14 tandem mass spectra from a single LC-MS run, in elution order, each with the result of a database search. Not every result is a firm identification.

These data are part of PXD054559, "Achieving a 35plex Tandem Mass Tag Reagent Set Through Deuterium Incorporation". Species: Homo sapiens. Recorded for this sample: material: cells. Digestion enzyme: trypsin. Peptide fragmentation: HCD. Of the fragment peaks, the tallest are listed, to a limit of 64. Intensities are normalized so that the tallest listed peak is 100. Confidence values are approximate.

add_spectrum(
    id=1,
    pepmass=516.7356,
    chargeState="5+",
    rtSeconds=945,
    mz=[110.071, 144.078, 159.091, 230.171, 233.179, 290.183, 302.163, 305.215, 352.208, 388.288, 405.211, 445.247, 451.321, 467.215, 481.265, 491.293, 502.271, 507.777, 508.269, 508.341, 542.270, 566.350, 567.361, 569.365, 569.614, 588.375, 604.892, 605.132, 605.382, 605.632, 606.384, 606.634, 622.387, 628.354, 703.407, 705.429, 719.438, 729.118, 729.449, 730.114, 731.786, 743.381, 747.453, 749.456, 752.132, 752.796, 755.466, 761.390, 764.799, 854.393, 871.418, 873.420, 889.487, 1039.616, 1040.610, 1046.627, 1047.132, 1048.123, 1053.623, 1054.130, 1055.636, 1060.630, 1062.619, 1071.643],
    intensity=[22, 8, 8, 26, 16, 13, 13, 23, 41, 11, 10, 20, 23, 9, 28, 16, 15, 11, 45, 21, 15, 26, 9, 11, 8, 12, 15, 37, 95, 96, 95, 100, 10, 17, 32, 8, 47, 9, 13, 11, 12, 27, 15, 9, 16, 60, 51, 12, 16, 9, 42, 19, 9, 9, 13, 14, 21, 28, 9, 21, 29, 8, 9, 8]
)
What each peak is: 305.215 tag ion, 451.321 y1, 508.341 y2, 622.387 y3, 705.429 y7++, 719.438 y4
Best match: [TMTpro]-K[TMTpro]K[TMTpro]EEK[TMTpro]PNGK[TMTpro] at M+1
Estimated confidence: 0.80

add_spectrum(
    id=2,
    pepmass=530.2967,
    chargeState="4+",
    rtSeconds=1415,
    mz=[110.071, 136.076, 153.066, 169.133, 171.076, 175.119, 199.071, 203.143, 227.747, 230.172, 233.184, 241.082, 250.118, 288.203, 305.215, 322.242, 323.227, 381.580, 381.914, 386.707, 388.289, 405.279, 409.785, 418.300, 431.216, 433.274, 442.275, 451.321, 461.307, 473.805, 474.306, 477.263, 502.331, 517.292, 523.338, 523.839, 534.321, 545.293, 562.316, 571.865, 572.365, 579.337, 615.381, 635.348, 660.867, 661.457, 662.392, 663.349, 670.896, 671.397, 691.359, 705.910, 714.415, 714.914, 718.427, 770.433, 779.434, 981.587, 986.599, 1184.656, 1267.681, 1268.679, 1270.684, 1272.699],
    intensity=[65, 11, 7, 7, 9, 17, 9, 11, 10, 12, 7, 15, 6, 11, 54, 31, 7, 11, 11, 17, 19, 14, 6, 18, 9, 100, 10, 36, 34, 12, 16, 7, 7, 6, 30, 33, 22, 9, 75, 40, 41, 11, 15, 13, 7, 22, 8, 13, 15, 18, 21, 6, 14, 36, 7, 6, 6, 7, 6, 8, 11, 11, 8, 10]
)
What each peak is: 305.215 tag ion, 381.580 y7+++, 381.914 y7+++ iso1, 405.279 a1, 433.274 b1, 451.321 y1, 473.805 y5++, 523.338 y6++, 523.839 y6++ iso1, 534.321 a2, 545.293 b2-NH3, 562.316 b2, 571.865 y7++, 572.365 y7++ iso1, 615.381 y8++, 661.457 y3, 670.896 y9++, 671.397 y9++ iso1, 691.359 b3, 714.415 y10++
Best match: [TMTpro]-QEESE[Dehydrated]SPVERPLK[TMTpro]
Estimated confidence: 0.60
Other contenders: [TMTpro]-QEES[Dehydrated]ESPVERPLK[TMTpro] 0.20; [TMTpro]-QEESES[Dehydrated]PVERPLK[TMTpro] 0.05
The site of the modification is ambiguous.

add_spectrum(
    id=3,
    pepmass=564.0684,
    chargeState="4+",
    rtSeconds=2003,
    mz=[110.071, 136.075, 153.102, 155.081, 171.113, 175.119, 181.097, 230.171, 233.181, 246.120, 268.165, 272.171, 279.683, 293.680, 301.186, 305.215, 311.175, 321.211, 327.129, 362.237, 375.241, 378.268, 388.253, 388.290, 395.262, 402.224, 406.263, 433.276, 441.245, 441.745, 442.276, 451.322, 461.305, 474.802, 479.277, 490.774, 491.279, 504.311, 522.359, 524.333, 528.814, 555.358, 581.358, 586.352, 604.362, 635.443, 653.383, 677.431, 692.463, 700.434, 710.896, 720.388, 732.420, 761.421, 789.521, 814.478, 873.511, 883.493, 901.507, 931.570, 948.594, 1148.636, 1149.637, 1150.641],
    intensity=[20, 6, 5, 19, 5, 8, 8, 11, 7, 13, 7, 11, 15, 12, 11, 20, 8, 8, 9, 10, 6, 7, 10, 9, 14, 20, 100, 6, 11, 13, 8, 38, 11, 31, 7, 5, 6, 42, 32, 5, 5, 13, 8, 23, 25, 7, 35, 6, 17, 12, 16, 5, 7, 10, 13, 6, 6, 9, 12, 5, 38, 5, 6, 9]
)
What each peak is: 175.119 y1, 272.171 y2, 305.215 tag ion, 378.268 a1, 406.263 b1, 474.802 y5++, 524.333 y6++, 581.358 y7++, 586.352 b3-H2O, 604.362 b3, 653.383 y9++, 677.431 internal PFK[TMTpro], 710.896 y10++, 732.420 b4, 761.421 y11++, 931.570 y5-NH3, 948.594 y5
Best match: [TMTpro]-TPTQTN[Deamidated]GSNVPFK[TMTpro]PR
Estimated confidence: 0.90

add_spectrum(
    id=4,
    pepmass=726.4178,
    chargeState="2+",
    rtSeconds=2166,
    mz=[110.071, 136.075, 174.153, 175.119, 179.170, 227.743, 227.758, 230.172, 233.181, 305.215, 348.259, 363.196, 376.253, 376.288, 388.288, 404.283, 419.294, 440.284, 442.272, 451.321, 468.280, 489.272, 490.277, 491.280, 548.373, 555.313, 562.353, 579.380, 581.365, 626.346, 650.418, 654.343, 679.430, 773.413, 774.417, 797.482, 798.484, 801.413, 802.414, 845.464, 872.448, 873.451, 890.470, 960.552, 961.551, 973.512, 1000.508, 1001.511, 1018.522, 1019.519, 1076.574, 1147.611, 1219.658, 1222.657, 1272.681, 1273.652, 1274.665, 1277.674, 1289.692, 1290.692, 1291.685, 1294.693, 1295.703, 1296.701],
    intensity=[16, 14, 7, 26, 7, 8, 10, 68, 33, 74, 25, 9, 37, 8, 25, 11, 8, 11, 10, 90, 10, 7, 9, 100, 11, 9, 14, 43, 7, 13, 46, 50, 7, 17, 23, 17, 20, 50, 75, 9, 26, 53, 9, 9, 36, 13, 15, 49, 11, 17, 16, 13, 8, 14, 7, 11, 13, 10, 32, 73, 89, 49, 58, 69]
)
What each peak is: 136.075 Y immonium, 305.215 tag ion, 348.259 a1, 376.253 b1, 451.321 y1, 491.280 b2, 562.353 y2-NH3, 579.380 y2, 626.346 a3, 650.418 y3, 654.343 b3, 773.413 a4, 774.417 a4 iso1, 797.482 y4, 798.484 y4 iso1, 801.413 b4, 802.414 b4 iso1, 872.448 b5, 873.451 b5 iso1, 960.552 y5, 961.551 y5 iso1, 1000.508 b6, 1001.511 b6 iso1
Best match: [TMTpro]-ADYFAQK[TMTpro] at M+1
Estimated confidence: 0.99

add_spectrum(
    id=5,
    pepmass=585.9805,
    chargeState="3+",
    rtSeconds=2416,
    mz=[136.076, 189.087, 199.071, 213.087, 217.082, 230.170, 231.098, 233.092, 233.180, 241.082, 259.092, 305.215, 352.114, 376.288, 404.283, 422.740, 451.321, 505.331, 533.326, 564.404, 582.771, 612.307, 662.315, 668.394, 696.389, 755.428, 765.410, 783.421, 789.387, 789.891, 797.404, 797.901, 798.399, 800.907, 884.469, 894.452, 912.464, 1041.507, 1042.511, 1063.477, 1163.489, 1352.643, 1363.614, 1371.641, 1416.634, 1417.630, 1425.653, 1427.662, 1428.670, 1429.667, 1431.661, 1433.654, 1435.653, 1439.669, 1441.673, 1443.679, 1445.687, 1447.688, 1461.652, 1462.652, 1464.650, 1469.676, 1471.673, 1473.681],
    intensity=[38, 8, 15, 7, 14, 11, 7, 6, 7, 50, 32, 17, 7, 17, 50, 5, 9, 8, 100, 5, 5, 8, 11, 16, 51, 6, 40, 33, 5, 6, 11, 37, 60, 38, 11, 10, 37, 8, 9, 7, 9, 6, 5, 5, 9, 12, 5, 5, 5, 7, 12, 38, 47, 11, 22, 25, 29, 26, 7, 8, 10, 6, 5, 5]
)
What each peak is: 136.076 Y immonium, 305.215 tag ion, 376.288 a1, 404.283 b1, 422.740 y4++, 451.321 y1, 505.331 a2, 533.326 b2, 564.404 y2, 612.307 y7++, 668.394 a3, 696.389 b3, 755.428 a4, 765.410 b4-H2O, 783.421 b4, 884.469 a5, 894.452 b5-H2O, 912.464 b5, 1352.643 y8
Best match: [TMTpro]-VEYSEEELK[TMTpro] and a sodium ion in place of a proton (+21.982 Da), position not fixed by the fragments
Estimated confidence: 0.90

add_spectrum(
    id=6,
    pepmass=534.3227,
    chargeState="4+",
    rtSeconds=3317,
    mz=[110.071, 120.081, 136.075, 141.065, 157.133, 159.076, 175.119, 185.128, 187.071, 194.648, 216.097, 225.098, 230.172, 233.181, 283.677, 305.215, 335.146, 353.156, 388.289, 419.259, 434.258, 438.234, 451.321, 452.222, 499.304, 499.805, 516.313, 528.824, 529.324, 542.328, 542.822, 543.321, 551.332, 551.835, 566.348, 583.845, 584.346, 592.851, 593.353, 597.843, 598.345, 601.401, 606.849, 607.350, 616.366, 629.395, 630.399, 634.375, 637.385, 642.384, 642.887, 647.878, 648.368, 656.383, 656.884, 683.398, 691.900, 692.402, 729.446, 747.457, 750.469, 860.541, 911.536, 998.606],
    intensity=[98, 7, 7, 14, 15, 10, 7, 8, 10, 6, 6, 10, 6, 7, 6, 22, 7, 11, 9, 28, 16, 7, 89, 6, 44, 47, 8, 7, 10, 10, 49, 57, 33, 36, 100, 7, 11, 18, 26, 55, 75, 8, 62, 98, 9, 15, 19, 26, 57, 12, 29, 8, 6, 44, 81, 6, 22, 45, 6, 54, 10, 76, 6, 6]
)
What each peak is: 110.071 H immonium, 157.133 internal AL-CO, 159.076 internal AD-CO, 185.128 internal AL, 187.071 internal AD, 216.097 internal SQ, 225.098 internal HS, 283.677 y2++, 305.215 tag ion, 335.146 internal HSQ-H2O, 353.156 internal HSQ, 434.258 b1, 451.321 y1, 499.304 b6++, 499.805 b6++ iso1, 516.313 y7-NH3++, 542.822 b7++, 543.321 b7++ iso1, 566.348 y2, 597.843 b8-H2O++, 598.345 b8-H2O++ iso1, 606.849 b8++, 607.350 b8++ iso1, 616.366 b3-H2O, 634.375 b3, 637.385 y3, 656.383 b9++, 656.884 b9++ iso1, 691.900 b10++, 692.402 b10++ iso1, 729.446 b4-H2O, 747.457 b4, 750.469 y4, 860.541 b5
Best match: [TMTpro]-EVTLIHSQVALADK[TMTpro] at M+2
Estimated confidence: 0.99

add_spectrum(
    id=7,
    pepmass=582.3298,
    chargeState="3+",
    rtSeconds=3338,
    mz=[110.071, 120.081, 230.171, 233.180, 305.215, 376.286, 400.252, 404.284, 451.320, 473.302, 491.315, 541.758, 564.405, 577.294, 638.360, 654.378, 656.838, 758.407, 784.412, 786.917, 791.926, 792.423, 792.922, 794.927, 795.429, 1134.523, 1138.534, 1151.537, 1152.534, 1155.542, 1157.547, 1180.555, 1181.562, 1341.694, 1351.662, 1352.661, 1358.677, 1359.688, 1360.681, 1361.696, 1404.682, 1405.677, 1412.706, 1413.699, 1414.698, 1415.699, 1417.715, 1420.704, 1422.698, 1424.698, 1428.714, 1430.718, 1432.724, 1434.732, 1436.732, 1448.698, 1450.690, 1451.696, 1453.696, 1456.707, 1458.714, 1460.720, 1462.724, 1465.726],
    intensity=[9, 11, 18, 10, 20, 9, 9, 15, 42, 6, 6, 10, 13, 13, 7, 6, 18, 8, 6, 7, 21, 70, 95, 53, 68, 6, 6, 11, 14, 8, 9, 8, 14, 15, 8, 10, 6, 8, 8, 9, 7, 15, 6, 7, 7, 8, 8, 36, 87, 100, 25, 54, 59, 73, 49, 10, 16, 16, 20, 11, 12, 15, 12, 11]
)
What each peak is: 305.215 tag ion, 376.286 a1, 404.284 b1, 451.320 y1, 473.302 b2-H2O, 491.315 b2, 564.405 y2, 654.378 b3, 1341.694 y8
Best match: [TMTpro]-VSYYENVIK[TMTpro], carrying a sodium ion in place of a proton (+21.982 Da) at an undetermined site
Estimated confidence: 0.40

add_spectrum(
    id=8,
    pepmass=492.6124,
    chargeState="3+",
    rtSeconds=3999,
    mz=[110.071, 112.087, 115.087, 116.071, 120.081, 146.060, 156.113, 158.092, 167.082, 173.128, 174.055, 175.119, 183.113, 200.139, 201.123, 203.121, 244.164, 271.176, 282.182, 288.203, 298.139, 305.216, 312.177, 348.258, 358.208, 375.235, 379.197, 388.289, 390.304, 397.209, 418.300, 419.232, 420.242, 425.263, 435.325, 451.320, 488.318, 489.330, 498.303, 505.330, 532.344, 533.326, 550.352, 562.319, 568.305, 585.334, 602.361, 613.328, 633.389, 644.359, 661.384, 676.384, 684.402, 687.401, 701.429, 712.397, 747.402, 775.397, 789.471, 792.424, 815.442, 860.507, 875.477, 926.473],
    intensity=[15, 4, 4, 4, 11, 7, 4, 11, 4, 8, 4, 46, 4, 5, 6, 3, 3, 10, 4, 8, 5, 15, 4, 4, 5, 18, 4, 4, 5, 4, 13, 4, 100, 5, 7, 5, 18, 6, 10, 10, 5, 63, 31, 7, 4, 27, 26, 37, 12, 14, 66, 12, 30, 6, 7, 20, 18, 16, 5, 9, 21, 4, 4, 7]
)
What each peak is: 112.087 R-NH3 immonium, 158.092 y1-NH3, 173.128 internal IS-CO, 175.119 y1, 183.113 internal IS-H2O, 201.123 internal IS, 271.176 y2-NH3, 288.203 y2, 298.139 internal N[Ammonia-loss]IS, 305.216 tag ion, 358.208 y3-NH3, 375.235 y3, 397.209 internal VN[Ammonia-loss]IS, 420.242 b1, 488.318 y4, 505.330 a2, 533.326 b2, 568.305 y5-NH3, 585.334 y5, 633.389 a3, 644.359 b3-NH3, 661.384 b3, 684.402 y6, 775.397 b4-NH3, 792.424 b4, 815.442 y7, 926.473 y8-NH3
Best match: [TMTpro]-DLQMVN[Ammonia-loss]ISLR
Estimated confidence: 0.65

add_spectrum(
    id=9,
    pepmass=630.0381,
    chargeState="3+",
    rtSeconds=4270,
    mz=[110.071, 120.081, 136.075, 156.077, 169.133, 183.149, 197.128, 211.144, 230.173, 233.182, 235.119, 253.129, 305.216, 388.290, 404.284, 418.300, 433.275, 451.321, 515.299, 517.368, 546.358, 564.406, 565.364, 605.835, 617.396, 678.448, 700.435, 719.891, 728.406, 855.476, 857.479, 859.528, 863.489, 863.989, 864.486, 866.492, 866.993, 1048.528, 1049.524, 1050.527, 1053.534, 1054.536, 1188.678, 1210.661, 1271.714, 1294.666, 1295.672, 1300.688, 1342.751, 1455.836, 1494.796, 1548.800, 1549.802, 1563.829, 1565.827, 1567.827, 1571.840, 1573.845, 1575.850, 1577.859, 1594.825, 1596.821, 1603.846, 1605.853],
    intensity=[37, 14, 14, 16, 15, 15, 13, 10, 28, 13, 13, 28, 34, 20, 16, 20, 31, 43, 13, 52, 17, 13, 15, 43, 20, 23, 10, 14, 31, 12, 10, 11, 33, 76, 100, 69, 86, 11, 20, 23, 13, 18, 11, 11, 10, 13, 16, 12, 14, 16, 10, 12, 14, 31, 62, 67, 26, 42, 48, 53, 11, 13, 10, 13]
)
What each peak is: 305.216 tag ion, 433.275 b1, 451.321 y1, 515.299 y6++, 546.358 b2, 565.364 y2, 617.396 b3, 678.448 y3, 859.528 b5, 1210.661 b8, 1271.714 y8, 1342.751 y9, 1455.836 y10
Best match: [TMTpro]-QLALETIDINK[TMTpro] + a sodium ion in place of a proton (+21.982 Da) (site open)
Estimated confidence: 0.40

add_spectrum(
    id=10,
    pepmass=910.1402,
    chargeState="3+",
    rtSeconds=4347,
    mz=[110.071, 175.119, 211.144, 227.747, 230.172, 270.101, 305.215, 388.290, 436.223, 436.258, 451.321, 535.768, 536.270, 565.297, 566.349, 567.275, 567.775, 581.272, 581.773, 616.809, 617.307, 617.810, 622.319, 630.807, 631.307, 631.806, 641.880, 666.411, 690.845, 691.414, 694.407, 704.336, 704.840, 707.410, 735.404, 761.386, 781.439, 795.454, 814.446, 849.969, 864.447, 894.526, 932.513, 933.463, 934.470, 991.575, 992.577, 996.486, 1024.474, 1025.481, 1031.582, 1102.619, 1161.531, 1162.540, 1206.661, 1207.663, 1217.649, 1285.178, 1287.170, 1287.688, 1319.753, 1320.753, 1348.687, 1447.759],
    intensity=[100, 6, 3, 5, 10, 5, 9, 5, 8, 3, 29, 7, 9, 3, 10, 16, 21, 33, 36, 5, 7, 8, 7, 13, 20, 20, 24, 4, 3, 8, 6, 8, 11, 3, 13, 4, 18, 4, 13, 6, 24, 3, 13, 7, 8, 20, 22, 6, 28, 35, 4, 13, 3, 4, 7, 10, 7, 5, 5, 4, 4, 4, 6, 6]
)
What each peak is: 110.071 H immonium, 211.144 internal PL, 305.215 tag ion, 436.258 b1, 451.321 y1, 565.297 b2, 566.349 y2, 581.272 b7++, 581.773 b7++ iso1, 622.319 b3, 630.807 b8++, 631.307 b8++ iso1, 631.806 b8++ iso2, 694.407 y3, 704.336 b9++, 704.840 b9++ iso1, 707.410 a4, 735.404 b4, 781.439 y4, 864.447 b5, 894.526 y5, 991.575 y6, 992.577 y6 iso1, 996.486 a6, 1024.474 b6, 1025.481 b6 iso1, 1161.531 b7, 1162.540 b7 iso1, 1206.661 y9, 1207.663 y9 iso1, 1319.753 y10, 1320.753 y10 iso1
Best match: [TMTpro]-MEGLEC[Carbamidomethyl]HVFIGGTPLSQDK[TMTpro] at M+2
Estimated confidence: 0.99

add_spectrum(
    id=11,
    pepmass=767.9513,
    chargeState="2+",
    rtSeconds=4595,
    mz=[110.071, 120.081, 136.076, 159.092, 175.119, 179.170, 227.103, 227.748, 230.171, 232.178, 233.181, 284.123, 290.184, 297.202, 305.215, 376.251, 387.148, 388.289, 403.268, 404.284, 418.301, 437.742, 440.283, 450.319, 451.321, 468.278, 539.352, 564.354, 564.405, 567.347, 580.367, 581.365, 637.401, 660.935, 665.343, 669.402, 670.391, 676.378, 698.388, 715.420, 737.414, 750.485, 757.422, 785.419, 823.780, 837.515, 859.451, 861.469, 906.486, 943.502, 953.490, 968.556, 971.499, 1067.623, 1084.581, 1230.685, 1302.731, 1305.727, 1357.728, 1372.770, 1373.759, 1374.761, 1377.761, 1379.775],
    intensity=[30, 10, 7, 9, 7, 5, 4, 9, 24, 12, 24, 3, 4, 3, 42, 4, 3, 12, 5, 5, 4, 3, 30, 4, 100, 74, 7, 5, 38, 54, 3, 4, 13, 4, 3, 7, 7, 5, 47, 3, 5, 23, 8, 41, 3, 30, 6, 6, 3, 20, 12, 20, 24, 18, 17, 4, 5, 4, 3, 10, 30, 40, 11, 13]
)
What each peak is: 136.076 Y immonium, 159.092 W immonium, 305.215 tag ion, 440.283 a1, 451.321 y1, 468.278 b1, 539.352 a2, 564.405 y2, 567.347 b2, 670.391 a3, 698.388 b3, 750.485 y3, 757.422 a4, 785.419 b4, 837.515 y4, 943.502 a5, 953.490 b5-H2O, 968.556 y5, 971.499 b5, 1067.623 y6, 1084.581 b6
Best match: [TMTpro]-YVMSWIK[TMTpro]
Estimated confidence: 0.99

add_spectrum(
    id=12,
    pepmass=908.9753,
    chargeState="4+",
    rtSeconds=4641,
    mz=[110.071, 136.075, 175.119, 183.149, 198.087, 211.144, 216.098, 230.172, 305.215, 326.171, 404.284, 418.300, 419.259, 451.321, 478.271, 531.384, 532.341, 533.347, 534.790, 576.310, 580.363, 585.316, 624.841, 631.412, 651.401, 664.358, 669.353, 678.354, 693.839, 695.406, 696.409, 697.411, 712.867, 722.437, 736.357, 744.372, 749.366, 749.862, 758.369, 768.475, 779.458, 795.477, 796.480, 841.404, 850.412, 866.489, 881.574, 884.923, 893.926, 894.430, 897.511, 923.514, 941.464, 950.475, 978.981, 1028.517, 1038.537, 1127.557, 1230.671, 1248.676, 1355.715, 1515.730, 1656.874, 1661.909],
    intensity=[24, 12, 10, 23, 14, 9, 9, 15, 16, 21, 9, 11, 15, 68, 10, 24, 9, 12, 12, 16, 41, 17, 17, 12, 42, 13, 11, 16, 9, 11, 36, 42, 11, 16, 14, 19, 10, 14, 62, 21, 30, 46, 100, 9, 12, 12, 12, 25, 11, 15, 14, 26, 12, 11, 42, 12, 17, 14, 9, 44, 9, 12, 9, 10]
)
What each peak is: 110.071 H immonium, 183.149 internal LP-CO, 198.087 internal NT-H2O, 211.144 internal LP, 216.098 internal NT, 305.215 tag ion, 326.171 internal PLD, 404.284 b1, 451.321 y1, 534.790 b7++, 576.310 y9++, 580.363 y2, 585.316 b8++, 624.841 y10++, 631.412 b3, 651.401 y3, 669.353 b9-H2O++, 678.354 b9++, 722.437 y4, 749.366 b10-H2O++, 749.862 b10-NH3++, 758.369 b10++, 768.475 b4, 779.458 y5, 841.404 b12-H2O++, 850.412 b12++, 866.489 y6, 884.923 b13-H2O++, 893.926 b13++, 894.430 b13++ iso1, 897.511 b5, 923.514 y7, 941.464 b14-H2O++, 950.475 b14++, 978.981 b15++, 1028.517 b16++, 1038.537 y8, 1127.557 b18-NH3++, 1230.671 y10-H2O, 1248.676 y10, 1355.715 b9, 1515.730 b10
Best match: [TMTpro]-VNLHEGNTWC[Carbamidomethyl]PSSLGVQSLPLDGSGAAEK[TMTpro] at M+1
Estimated confidence: 0.98

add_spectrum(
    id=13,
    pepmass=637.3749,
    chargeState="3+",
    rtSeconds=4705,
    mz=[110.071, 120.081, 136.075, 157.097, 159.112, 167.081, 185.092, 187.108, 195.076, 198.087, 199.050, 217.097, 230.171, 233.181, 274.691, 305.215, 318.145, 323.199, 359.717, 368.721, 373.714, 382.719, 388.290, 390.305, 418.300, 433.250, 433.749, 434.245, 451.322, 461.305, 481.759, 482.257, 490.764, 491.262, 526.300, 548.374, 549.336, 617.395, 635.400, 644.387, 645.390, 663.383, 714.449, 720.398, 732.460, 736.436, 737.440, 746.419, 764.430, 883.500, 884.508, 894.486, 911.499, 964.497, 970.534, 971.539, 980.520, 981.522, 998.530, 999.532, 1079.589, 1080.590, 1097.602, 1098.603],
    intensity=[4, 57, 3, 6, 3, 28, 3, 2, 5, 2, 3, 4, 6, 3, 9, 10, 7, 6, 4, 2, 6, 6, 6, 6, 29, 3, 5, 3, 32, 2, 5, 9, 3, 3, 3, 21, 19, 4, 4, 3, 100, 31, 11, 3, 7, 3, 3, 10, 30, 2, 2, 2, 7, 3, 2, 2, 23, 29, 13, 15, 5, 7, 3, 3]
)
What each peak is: -
Best match: no peptide assigned

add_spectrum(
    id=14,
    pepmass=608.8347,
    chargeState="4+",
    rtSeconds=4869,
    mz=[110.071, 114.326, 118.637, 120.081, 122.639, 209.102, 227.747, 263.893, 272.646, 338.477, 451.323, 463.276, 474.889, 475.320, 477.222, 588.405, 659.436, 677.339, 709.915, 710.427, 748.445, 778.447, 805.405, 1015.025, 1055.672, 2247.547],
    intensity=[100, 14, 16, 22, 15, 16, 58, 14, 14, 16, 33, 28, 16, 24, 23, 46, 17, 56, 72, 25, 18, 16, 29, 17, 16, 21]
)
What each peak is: 110.071 H immonium, 120.081 F immonium, 209.102 internal AH, 475.320 b2, 477.222 y4, 588.405 b3, 677.339 y6, 709.915 b10++, 778.447 b11++, 805.405 y7
Best match: [TMTpro]-VALLDVFREAHAQSIGMNR at M+1
Estimated confidence: 0.90